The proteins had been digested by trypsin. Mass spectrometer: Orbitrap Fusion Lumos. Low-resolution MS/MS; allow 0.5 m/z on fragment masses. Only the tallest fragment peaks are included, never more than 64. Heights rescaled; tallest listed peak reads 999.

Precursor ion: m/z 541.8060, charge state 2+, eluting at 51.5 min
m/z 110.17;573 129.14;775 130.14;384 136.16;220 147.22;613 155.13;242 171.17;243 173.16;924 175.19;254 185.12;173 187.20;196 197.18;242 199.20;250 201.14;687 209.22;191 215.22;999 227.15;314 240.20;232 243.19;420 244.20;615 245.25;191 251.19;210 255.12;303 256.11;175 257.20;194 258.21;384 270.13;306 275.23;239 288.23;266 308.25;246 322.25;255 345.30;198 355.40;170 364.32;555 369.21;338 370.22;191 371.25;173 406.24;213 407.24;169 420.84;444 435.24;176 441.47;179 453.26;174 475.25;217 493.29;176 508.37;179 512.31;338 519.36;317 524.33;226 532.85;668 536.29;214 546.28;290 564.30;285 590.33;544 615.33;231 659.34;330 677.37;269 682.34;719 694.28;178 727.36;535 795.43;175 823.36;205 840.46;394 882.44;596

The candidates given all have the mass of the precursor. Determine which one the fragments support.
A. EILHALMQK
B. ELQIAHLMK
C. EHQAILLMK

Select A (EILHALMQK).

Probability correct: 0.99
Fragment matches: {"147.22": "y1 +K", "275.23": "y2 +Q", "406.24": "y3 +M", "519.36": "y4 +L", "590.33": "y5 +A", "727.36": "y6 +H", "364.32": "y6 2+", "840.46": "y7 +L", "420.84": "y7 2+", "243.19": "b2 +EI", "493.29": "b4 +LH", "564.30": "b5 +A", "677.37": "b6 +L", "129.14": "y1-H2O", "257.20": "y2-H2O", "475.25": "b4-H2O", "546.28": "b5-H2O", "215.22": "a2", "532.85": "parent-H2O 2+", "110.17": "H immonium"}